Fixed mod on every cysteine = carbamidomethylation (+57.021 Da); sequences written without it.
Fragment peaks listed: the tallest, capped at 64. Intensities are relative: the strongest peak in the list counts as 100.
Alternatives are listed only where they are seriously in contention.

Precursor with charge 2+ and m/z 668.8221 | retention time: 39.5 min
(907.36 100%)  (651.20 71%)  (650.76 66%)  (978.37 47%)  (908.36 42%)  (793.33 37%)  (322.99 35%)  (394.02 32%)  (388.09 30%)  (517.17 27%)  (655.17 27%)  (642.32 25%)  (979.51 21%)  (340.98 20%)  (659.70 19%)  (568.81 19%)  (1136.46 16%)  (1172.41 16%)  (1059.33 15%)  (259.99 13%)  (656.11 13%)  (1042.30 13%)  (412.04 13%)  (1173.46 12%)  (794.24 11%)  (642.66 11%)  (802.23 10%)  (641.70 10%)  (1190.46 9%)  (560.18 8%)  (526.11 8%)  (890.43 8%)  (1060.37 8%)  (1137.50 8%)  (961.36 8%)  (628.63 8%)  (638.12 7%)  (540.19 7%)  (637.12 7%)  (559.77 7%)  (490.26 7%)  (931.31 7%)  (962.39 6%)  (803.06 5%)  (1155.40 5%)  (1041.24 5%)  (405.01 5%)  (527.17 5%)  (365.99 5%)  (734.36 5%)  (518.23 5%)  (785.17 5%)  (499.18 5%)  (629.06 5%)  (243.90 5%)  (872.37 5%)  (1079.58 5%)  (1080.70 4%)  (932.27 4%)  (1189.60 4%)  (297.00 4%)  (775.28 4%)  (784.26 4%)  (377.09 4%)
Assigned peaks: 259.99 = y2 +IK; 388.09 = y4 +GA; 517.17 = y5 +E; 793.33 = y7 +EF; 907.36 = y8 +N; 978.37 = y9 +A; 540.19 = y10^2 +T; 1136.46 = y11 +G; 568.81 = y11^2; 1190.46 = b12; 499.18 = y5-H2O; 775.28 = y7-H2O; 961.36 = y9-NH3; 1189.60 = y12-H2O; 340.98 = b4-H2O; 412.04 = b5-H2O; 526.11 = b6-H2O; 655.17 = b7-H2O; 802.23 = b8-H2O; 931.31 = b9-H2O; 1059.33 = b11-H2O; 1172.41 = b12-H2O; 659.70 = parent-H2O^2; 518.23 = y5 iso1; 794.24 = y7 iso1; 803.06 = b8-H2O iso1; 908.36 = y8 iso1; 962.39 = y9-NH3 iso1; 979.51 = y9 iso1; 1137.50 = y11 iso1; 1173.46 = b12-H2O iso1
Possible identities:
  EAGTANEFEGAIK (99%)
Chemical formula: C57H89N15O22; Calculated monoisotopic mass: 1335.6307 Da; Precursor mass error: -0.8 ppm; Backbone bonds with an ion: 9 of 12; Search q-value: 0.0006; From protein: Large ribosomal subunit protein bL20 (rplT, A0A7Y2R2K5); Protein positions: 122-134; Observed mass: 1335.630 Da; Order not fixed by the main ion series: E1-A2, E7-F8, G10-A11

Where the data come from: The sample was sourced from Rhizobium cf. leguminosarum. Sample details: material: whole cell lysate; treatment: sulfoquinovose. Protein digestion was performed with trypsin. MS instrument: LTQ Orbitrap Elite | fragmentation: CID. The fragment scans are low resolution (about ±0.5 m/z).